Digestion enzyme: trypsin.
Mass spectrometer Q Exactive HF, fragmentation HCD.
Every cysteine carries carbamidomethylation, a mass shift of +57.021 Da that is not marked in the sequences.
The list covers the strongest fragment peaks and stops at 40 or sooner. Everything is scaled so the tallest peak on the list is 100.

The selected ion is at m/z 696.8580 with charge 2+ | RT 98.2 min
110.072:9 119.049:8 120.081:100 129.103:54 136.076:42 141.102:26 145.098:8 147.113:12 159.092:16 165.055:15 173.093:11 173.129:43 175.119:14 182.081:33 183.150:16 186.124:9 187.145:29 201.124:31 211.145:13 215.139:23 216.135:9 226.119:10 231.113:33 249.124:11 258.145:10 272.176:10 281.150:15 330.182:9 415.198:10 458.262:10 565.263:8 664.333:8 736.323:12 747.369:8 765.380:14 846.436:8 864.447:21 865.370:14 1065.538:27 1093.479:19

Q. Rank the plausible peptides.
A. LSKEYGSVFTVY (confident, 99%)

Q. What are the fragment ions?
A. 120.081 imm. F; 136.076 imm. Y; 173.129 a2; 182.081 y1; 201.124 b2; 216.135 internal-SK; 231.113 internal-FT-H2O; 249.124 internal-FT; 258.145 internal-KE; 281.150 y2; 458.262 b4; 747.369 b7-H2O; 765.380 b7; 846.436 b8-H2O; 864.447 b8

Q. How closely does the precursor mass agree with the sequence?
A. Expected m/z 696.8559; deviation +3.0 ppm.